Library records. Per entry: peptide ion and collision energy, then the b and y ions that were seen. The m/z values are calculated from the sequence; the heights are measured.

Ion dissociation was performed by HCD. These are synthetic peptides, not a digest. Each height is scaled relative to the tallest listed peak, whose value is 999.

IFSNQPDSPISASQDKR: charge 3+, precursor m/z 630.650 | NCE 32
152.111	7	y2^2
175.119	126	y1
261.160	306	b2
303.214	492	y2
317.169	23	y5^2
348.192	67	b3
352.688	17	y6^2
396.204	63	y7^2
418.241	38	y3
452.746	16	y8^2
462.235	52	b4
501.272	203	y9^2
544.788	311	y10^2
546.299	44	y4
590.293	84	b5
602.302	72	y11^2
633.331	171	y5
650.828	999	y12^2
687.346	11	b6
704.369	146	y6
714.857	33	y13^2
771.879	53	y14^2
791.401	442	y7
802.373	5	b7
815.395	293	y15^2
888.929	92	y16^2
904.485	75	y8
1001.537	243	y9
1088.569	104	y10
1099.542	3	b10
1186.574	4	b11
1203.596	49	y11
1300.649	233	y12

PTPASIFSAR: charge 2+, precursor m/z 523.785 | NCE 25
175.119	5	y1
199.108	329	b2
246.156	3	y2
333.188	13	y3
367.198	18	b4
424.735	999	y8^2
454.230	9	b5
475.259	97	y9^2
480.257	64	y4
567.314	4	b6
593.341	20	y5
680.373	78	y6
751.410	34	y7
848.462	497	y8
949.510	26	y9

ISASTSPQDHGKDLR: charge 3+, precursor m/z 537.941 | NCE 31
175.119	37	y1
201.123	251	b2
272.160	9	b3
288.203	666	y2
363.206	13	y6^2
403.230	13	y3
531.325	9	y4
533.275	427	y9^2
576.791	206	y10^2
588.346	65	y5
627.315	205	y11^2
662.810	10	b13^2
670.831	410	y12^2
706.350	679	y13^2
725.405	147	y6
749.866	999	y14^2
840.432	48	y7
968.491	13	y8
1065.544	176	y9
1152.576	34	y10

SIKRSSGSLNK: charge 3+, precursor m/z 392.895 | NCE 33
147.113	422	y1
201.123	171	b2
261.156	277	y2
358.706	96	b7^2
374.240	47	y3
402.222	163	b8^2
424.733	125	y8^2
458.764	57	b9^2
461.272	47	y4
485.319	32	b4
488.780	999	y9^2
515.786	36	b10^2
518.293	66	y5
545.322	110	y10^2
572.352	26	b5
605.325	33	y6
659.383	26	b6
692.357	40	y7
716.405	484	b7
803.437	271	b8
848.458	82	y8
916.521	77	b9

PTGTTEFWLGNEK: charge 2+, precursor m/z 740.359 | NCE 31
147.113	204	y1
199.108	779	b2
256.129	203	b3
276.155	105	y2
357.177	339	b4
390.198	164	y3
447.220	862	y4
458.225	74	b5
560.304	586	y5
562.275	33	y9^2
587.267	168	b6
641.309	28	y11^2
691.833	76	y12^2
734.336	172	b7
746.383	566	y6
893.452	609	y7
920.415	121	b8
1022.494	354	y8
1033.499	87	b9
1090.520	41	b10
1123.542	522	y9
1204.563	53	b11
1224.589	176	y10
1281.611	999	y11
1333.606	55	b12
1382.659	569	y12

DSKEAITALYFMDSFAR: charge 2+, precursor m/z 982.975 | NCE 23
175.119	132	y1
644.325	585	b6
745.373	225	b7
816.410	224	b8
873.392	642	y7
881.945	181	y15^2
925.461	454	y16^2
929.494	850	b9
1036.456	923	y8
1092.557	183	b10
1149.540	499	y9
1220.577	440	y10
1321.625	999	y11
1434.709	138	y12